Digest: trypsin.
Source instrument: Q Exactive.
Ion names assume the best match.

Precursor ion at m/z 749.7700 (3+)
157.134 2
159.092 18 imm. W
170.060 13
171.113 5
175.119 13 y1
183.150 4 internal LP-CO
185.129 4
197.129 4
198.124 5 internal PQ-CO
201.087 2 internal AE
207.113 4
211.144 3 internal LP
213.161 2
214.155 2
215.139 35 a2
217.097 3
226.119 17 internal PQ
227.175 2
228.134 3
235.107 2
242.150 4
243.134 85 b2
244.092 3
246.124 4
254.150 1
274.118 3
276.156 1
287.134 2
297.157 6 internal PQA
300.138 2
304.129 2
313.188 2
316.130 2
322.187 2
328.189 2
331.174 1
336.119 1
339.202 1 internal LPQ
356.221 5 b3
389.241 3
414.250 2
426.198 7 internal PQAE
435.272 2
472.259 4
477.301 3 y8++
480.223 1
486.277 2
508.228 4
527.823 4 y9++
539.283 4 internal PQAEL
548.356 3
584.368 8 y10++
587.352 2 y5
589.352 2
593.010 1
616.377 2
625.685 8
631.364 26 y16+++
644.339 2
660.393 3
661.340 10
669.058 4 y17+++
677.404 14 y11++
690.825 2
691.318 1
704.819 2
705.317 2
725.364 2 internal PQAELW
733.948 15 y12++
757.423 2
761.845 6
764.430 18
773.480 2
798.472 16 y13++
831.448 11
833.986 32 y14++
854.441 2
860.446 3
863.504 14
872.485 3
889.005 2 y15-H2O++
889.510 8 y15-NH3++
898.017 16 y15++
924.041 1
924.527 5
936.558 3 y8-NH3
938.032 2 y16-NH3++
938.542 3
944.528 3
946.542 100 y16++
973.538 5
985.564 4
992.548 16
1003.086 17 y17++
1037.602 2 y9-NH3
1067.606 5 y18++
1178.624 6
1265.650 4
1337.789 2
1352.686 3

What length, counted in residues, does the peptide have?
Residues: 19.

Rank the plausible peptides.
IELPQAELWLTPLRPTTLR
Est. probability: 99%
Likely also present: FSSWEVSELIFR, charge 2, m/z 750.38; its peaks: 235.107 is b2; 322.187 is y2; 435.272 is y3; 548.356 is y4; 764.430 is y6; 863.504 is y7; 992.548 is y8; 1178.624 is y9; 1265.650 is y10; 1352.686 is y11